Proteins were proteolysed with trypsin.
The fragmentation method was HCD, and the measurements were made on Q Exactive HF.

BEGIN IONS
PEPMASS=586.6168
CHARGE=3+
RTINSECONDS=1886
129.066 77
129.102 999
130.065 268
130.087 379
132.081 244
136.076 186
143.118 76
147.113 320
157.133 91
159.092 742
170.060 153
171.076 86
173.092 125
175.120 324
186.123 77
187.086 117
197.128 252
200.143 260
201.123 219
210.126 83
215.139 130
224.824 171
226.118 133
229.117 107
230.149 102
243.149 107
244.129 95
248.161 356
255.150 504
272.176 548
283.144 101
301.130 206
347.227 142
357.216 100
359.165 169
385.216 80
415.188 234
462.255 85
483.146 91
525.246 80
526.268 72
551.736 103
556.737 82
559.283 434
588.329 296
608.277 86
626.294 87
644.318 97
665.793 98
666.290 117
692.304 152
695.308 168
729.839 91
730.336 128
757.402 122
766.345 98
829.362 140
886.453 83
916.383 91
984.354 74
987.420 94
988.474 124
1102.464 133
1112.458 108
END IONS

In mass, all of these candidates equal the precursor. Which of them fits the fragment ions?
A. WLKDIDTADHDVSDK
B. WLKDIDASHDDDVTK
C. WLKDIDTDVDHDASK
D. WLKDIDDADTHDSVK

WLKDIDASHDDDVTK, labeled B.

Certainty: 99%
Interpreted peaks:
m/z 129.102: y1-H2O
m/z 130.087: y1-NH3
m/z 147.113: y1
m/z 159.092: immonium W
m/z 230.149: y2-H2O
m/z 248.161: y2
m/z 272.176: a2
m/z 347.227: y3
m/z 357.216: int LKD
m/z 415.188: y7++
m/z 462.255: y4
m/z 483.146: int HDDD
m/z 525.246: b9-NH3++
m/z 526.268: b4-NH3
m/z 551.736: y10++
m/z 559.283: y5-H2O
m/z 608.277: y11++
m/z 665.793: y12++
m/z 666.290: y12++ isotope
m/z 692.304: y6
m/z 729.839: y13++
m/z 730.336: y13++ isotope
m/z 829.362: y7
m/z 916.383: y8
m/z 987.420: y9
m/z 1102.464: y10